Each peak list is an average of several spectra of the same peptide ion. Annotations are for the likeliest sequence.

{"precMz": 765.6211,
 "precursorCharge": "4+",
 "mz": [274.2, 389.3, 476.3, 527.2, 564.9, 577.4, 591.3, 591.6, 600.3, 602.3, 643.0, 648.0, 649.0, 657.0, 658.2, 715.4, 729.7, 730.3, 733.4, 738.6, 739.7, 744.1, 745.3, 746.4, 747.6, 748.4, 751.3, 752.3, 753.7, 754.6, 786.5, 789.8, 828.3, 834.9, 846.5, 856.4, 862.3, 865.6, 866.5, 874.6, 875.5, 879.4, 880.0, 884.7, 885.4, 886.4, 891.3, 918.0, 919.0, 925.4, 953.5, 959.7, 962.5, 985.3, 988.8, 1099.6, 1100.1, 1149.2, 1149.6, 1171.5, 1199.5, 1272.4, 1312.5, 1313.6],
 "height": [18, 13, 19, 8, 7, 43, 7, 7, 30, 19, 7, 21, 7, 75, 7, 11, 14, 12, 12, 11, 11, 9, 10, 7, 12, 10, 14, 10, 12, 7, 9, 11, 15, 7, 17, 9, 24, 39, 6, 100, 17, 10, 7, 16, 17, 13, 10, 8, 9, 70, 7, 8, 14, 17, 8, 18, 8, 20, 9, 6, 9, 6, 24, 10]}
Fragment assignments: 274.2 [y2 +VR] | 389.3 [y3 +D] | 476.3 [y4 +S] | 577.4 [y5 +T] | 862.3 [y7 +VW] | 874.6 [y15(2+)] | 527.2 [b5] | 564.9 [b10(2+)] | 1199.5 [b11 +A] | 600.3 [b11(2+)] | 657.0 [b12(2+) +I] | 834.9 [b15(2+) +PC[+57.0215]V] | 884.7 [b16(2+) +V] | 1099.6 [b20(2+)] | 1149.2 [b21(2+) +V] | 865.6 [y15-18(2+)]
Rank 1: ALNDLKDQTEAIPC[+57.0215]VVGDEEVWTSDVR - 90%
PTMs: carbamidomethylation on C14; Chemical formula: C130H207N35O48S; Protein match: Delta-1-pyrroline-5-carboxylate dehydrogenase, mitochondrial (Aldh4a1, P0C2X9); Position in protein: 52-78; Order taken from the database: A1-L5, K6-E10, P13-V15, G17-E20, V26-R27

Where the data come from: Sample organism: Rattus norvegicus. The spectra were recorded with CID fragmentation. The fragment scans are low resolution (about ±0.5 m/z).